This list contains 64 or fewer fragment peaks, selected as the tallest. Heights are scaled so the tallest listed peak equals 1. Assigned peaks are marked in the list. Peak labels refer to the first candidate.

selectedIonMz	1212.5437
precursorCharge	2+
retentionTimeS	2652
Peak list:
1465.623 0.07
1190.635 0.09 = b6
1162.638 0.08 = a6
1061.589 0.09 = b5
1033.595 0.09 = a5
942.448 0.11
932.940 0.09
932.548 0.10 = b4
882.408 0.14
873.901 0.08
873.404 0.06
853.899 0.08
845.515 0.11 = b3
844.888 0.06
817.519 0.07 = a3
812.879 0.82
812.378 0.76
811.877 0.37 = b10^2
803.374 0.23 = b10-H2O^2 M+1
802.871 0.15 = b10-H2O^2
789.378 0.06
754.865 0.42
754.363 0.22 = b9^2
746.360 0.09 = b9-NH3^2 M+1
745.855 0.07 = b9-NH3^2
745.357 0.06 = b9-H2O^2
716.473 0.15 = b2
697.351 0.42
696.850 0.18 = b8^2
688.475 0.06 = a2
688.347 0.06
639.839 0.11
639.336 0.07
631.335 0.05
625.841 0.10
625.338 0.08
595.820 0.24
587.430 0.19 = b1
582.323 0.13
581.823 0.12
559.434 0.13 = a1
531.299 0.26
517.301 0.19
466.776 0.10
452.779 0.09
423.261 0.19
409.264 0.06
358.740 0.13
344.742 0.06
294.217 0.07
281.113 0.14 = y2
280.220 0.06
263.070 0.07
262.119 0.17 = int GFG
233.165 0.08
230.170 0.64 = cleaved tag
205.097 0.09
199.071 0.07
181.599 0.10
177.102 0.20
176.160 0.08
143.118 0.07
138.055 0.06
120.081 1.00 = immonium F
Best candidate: [TMT6plex]-K[TMT6plex]EESEESDDDM[Oxidation]GFGLFD [0.99]
PTMs: a TMT 6/10/11-plex tag on the N-terminus, a TMT 6/10/11-plex tag on K1 and oxidation on M11; Molecular formula: C97[13C]8H156N20[15N]2O41S; Calculated mass: 2423.0728 Da; Precursor error: +0.0 ppm; Backbone bonds with an ion: 10 of 16; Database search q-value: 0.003; Source protein: Large ribosomal subunit protein P2 (Rplp2, P02401); Order not fixed by the main ion series: S7-D8, M11-L15, F16-D17

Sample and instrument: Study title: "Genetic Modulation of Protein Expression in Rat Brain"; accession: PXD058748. Biological source: Rattus norvegicus. Conditions of this sample: material: whole brain. Protein cleavage by trypsin. Acquisition details: instrument Orbitrap Fusion, fragmentation HCD.